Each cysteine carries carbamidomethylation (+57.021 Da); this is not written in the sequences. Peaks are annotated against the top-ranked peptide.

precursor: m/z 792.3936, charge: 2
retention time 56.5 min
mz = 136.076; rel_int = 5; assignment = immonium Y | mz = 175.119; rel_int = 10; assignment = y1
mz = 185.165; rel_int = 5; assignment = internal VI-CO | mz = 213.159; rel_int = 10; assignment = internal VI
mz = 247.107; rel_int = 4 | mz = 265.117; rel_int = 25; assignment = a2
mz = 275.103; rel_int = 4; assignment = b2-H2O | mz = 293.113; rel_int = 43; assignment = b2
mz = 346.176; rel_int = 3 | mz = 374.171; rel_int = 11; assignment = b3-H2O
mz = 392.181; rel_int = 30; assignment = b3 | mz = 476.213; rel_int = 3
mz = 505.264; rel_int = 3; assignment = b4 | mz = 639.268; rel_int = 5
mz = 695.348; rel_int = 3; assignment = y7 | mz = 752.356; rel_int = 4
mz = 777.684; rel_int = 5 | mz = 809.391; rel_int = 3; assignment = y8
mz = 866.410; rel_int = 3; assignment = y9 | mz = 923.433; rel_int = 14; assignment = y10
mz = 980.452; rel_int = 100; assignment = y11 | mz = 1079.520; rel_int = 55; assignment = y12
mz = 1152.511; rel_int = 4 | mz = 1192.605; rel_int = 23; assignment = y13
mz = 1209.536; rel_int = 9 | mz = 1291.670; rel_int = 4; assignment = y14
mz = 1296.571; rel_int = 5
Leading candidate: EYVIVGGGNSAGYAAR (confidence 99%)
Calculated mass: 1582.7740 Da; Precursor error: -0.8 ppm; Organism: Cajanus cajan; Precursor neutral mass: 1582.773 Da

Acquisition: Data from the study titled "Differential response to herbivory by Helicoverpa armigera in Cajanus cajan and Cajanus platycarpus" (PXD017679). Species: Cajanus cajan. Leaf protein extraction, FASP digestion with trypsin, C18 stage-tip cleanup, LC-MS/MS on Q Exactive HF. Experimental condition: material: leaf. The protease used was trypsin. MS/MS acquired on Q Exactive HF.